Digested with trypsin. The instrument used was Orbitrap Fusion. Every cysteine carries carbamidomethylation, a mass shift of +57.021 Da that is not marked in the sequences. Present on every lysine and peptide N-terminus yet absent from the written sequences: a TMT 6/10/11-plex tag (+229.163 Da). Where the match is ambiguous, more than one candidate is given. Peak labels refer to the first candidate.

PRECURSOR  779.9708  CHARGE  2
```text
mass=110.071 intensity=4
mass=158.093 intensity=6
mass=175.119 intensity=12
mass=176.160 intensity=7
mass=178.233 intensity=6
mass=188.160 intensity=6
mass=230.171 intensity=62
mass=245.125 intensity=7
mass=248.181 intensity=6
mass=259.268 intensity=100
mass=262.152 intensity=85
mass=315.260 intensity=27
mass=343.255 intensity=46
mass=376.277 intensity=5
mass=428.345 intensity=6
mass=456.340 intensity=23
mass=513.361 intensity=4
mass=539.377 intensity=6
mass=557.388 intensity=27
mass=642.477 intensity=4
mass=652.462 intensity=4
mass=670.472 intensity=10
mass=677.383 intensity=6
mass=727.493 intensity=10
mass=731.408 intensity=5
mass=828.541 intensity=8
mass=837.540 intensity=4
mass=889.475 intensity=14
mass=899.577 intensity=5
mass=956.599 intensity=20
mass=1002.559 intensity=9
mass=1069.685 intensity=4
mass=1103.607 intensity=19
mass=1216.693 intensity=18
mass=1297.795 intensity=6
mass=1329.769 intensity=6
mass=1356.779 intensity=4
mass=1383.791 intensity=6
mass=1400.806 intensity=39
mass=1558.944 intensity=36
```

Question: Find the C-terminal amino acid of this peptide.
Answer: R, arginine.

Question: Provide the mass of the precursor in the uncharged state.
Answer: Using (m/z − 1.00728) × 2, the mass is 1557.927 Da.

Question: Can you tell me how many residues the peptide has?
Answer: Residue count: 13.

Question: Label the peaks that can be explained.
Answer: y(2) at 262.15, whole tag at 230.17, b(1) at 343.26, p at 1558.94, a(1) at 315.26, b(3) at 557.39, b(2) at 456.34, b(8) at 956.60, y(11) at 1103.61, y(12) at 1216.69, y(9) at 889.48, y(1) at 175.12, b(5) at 727.49, b(4) at 670.47, y(10) at 1002.56, b(6) at 828.54, y(2)-NH3 at 245.13, b(11) at 1297.80, y(1)-NH3 at 158.09, b(3)-H2O at 539.38, a(2) at 428.35, b(7) at 899.58, y(7) at 731.41, b(4)-H2O at 652.46, b(9) at 1069.69, a(4) at 642.48

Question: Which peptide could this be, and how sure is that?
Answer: LITIGTAGILDSR
P(correct): 99%
Alternatives: -

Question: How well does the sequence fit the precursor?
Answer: Error in ppm: -1.4 (calculated m/z 779.9719).

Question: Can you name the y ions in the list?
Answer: y1, y2, y7, y9, y10, y11 and y12.

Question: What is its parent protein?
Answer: Uncharacterized protein YheG (yheG, O07548), residues 98 to 110.